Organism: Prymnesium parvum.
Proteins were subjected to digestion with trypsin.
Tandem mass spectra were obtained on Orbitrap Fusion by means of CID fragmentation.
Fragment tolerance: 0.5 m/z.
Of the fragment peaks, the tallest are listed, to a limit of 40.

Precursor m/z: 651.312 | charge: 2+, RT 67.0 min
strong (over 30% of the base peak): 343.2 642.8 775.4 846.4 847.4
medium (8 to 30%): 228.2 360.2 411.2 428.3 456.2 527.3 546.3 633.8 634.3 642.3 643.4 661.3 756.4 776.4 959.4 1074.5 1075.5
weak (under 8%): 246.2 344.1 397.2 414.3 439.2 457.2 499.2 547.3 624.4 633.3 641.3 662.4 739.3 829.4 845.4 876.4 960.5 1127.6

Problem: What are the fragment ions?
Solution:
y2 246.2
y3 360.2
y4 546.3
y5 661.3
y6 775.4
y7 846.4
y8 959.4
y9 1074.5
b3 343.2
b4 456.2
b5 527.3
b6 641.3
b7 756.4
b10 1127.6
y7-NH3 829.4
b4-NH3 439.2
b6-NH3 624.4
b7-NH3 739.3
a4 428.3
a5 499.2
b2 or y2-H2O 228.2
parent-H2O++ 642.3
b4 iso1 457.2
y4 iso1 547.3
y5 iso1 662.4
y6 iso1 776.4
y7 iso1 847.4
y8 iso1 960.5
y9 iso1 1075.5

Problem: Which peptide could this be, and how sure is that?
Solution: LNDIANDWNAR (high)

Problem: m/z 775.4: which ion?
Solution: You are looking at y6 at m/z 775.4, which corresponds to the last 6 residues (NDWNAR), charge 1+.

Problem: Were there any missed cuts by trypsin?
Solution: There are none.

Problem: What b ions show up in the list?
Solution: b3, b4, b5, b6, b7 and b10.